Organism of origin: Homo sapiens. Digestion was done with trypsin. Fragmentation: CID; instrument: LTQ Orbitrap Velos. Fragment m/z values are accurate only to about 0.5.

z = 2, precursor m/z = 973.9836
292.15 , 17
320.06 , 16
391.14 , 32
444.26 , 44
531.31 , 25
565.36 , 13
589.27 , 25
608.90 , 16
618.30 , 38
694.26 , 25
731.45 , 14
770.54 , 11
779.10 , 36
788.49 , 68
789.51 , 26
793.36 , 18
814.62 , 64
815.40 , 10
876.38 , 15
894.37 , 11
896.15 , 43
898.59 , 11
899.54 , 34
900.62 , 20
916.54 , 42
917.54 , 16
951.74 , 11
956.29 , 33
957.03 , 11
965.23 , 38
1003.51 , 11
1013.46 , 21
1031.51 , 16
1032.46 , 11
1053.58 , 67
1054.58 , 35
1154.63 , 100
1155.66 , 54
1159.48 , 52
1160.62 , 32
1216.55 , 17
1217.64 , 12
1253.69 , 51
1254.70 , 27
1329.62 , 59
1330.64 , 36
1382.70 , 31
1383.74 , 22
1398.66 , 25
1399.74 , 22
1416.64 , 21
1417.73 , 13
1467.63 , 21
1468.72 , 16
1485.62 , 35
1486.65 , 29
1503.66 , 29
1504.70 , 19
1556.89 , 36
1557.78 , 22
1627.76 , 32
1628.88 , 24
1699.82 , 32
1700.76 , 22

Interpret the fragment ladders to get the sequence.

The 2+ precursor ion, m/z 973.9836, has neutral mass 1945.953 Da.

From the C-terminus, the y series, with water plus one proton (19.018) as its origin:
y? 444.26: +425.24 = an unresolved gap
y? 531.31: +87.05 = S
y? 618.30: +86.99 = S
y? 731.45: +113.15 = L/I
y? 788.49: +57.04 = G
y? 916.54: +128.05 = K/Q
y? 1053.58: +137.04 = H
y? 1154.63: +101.05 = T
y? 1253.69: +99.06 = V
y? 1382.70: +129.01 = E
y? 1556.89: +174.19 = C(+71.04)
y? 1627.76: +70.87 = A
Difference between MH+ and the last y ion: 319.20 = possibly R + Y

b series (read from the N-terminus; start 1.007, a proton):
b2 320.06: +319.05 = possibly R + Y
b3 391.14: +71.08 = A
b4 565.36: +174.22 = C(+71.04)
b5 694.26: +128.90 = E
b6 793.36: +99.10 = V
b7 894.37: +101.01 = T
b8 1031.51: +137.14 = H
b9 1159.48: +127.97 = K/Q
b10 1216.55: +57.07 = G
b11 1329.62: +113.07 = L/I
b12 1416.64: +87.02 = S
b13 1503.66: +87.02 = S
b15 1699.82: +196.16 = possibly P + V
Gap between the last b ion and the whole peptide (MH+, less water): 229.13 = possibly D + N, or K/Q + T

The steps fix [319.05]AC[Propionamide]EVTH(K/Q)GLSS[196.16][229.13], where a mass stands for residues that they leave open. L is written for L/I.

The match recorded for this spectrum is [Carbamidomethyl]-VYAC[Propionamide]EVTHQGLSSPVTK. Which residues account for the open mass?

319.05 Da is [Carbamidomethyl]-VY, whose residues add up to 319.153.
196.16 Da is PV, whose residues add up to 196.121.
229.13 Da is TK, whose residues add up to 229.143.
The whole peptide comes to 1945.957 Da, against 1945.953 measured.

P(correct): 85%
Marked peaks: 292.15 is a2 | 320.06 is b2 | 391.14 is b3 | 444.26 is y4 | 531.31 is y5 | 565.36 is b4 | 608.90 is b10++ | 618.30 is y6 | 694.26 is b5 | 731.45 is y7 | 779.10 is y14++ | 788.49 is y8 | 789.51 is y8 isotope | 793.36 is b6 | 814.62 is y15++ | 876.38 is b7-H2O | 894.37 is b7 | 896.15 is y16++ | 898.59 is y9-H2O | 916.54 is y9 | 917.54 is y9 isotope | 965.23 is precursor-H2O++ | 1003.51 is a8 | 1013.46 is b8-H2O | 1031.51 is b8 | 1032.46 is b8 isotope | 1053.58 is y10 | 1054.58 is y10 isotope | 1154.63 is y11 | 1155.66 is y11 isotope | 1159.48 is b9 | 1160.62 is b9 isotope | 1216.55 is b10 | 1217.64 is b10 isotope | 1253.69 is y12 | 1254.70 is y12 isotope | 1329.62 is b11 | 1330.64 is b11 isotope | 1382.70 is y13 | 1383.74 is y13 isotope | 1398.66 is b12-H2O | 1399.74 is b12-H2O isotope | 1416.64 is b12 | 1417.73 is b12 isotope | 1503.66 is b13 | 1504.70 is b13 isotope | 1556.89 is y14 | 1557.78 is y14 isotope | 1627.76 is y15 | 1628.88 is y15 isotope | 1699.82 is b15 | 1700.76 is b15 isotope